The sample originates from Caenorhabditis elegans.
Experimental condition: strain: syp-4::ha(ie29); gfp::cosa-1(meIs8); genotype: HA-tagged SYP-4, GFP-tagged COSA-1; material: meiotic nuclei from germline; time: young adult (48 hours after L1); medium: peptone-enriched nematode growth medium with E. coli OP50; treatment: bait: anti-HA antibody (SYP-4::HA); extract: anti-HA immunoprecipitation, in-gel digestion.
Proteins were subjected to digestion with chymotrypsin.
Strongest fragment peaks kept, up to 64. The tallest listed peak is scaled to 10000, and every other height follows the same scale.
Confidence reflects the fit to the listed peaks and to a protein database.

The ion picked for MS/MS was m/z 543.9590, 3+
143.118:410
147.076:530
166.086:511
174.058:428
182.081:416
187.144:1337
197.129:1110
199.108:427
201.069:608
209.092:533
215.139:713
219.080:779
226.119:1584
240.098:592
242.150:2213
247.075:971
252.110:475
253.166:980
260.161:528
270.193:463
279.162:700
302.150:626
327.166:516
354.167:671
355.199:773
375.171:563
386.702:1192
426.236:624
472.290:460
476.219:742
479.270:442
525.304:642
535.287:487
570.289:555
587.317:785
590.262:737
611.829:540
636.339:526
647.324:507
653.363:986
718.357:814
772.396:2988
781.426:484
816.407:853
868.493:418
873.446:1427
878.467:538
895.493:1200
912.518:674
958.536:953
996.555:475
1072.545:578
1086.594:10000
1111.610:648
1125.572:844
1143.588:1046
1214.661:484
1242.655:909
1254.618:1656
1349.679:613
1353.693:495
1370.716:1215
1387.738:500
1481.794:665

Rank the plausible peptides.
MDKTNKPEKAVQQL
Est. probability: 99%

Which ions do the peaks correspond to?
m/z 219.080: a2
m/z 242.150: y2-H2O
m/z 247.075: b2
m/z 260.161: y2
m/z 355.199: internal KPE
m/z 375.171: b3
m/z 426.236: internal PEKA
m/z 472.290: internal KTNK
m/z 476.219: b4
m/z 525.304: internal PEKAV
m/z 590.262: b5
m/z 653.363: internal PEKAVQ
m/z 718.357: b6
m/z 895.493: y8-NH3
m/z 912.518: y8
m/z 1072.545: b9
m/z 1125.572: b10-H2O
m/z 1143.588: b10
m/z 1214.661: a11
m/z 1242.655: b11
m/z 1353.693: b12-NH3
m/z 1370.716: b12
m/z 1481.794: y13-NH3